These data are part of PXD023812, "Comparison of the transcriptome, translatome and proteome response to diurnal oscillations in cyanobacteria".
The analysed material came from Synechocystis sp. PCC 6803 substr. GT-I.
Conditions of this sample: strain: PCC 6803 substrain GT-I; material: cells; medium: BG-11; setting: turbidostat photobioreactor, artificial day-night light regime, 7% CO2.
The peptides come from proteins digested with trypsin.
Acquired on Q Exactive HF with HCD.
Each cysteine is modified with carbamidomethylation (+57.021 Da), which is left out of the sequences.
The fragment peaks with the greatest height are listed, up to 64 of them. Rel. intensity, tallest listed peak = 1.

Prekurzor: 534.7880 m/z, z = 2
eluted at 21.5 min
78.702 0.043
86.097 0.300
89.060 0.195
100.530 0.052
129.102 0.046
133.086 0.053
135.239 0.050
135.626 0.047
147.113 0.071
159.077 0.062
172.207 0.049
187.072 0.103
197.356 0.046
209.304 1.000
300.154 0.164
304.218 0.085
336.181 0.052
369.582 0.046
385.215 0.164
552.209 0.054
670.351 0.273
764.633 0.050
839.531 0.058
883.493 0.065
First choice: GELVHAVTDK
Confidence: 0.90
Could also be: nothing close
Mods: none
Precursor error: +0.3 ppm
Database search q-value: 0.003
Neutral mass: 1067.561 Da
Order not shown by the fragments: G1-E2, H5-D9
What each peak is: 86.097 (Imm-L/I) | 670.351 (y6) | 300.154 (b3) | 385.215 (y7 2+) | 187.072 (b2) | 147.113 (y1) | 159.077 (a2) | 129.102 (y1-H2O)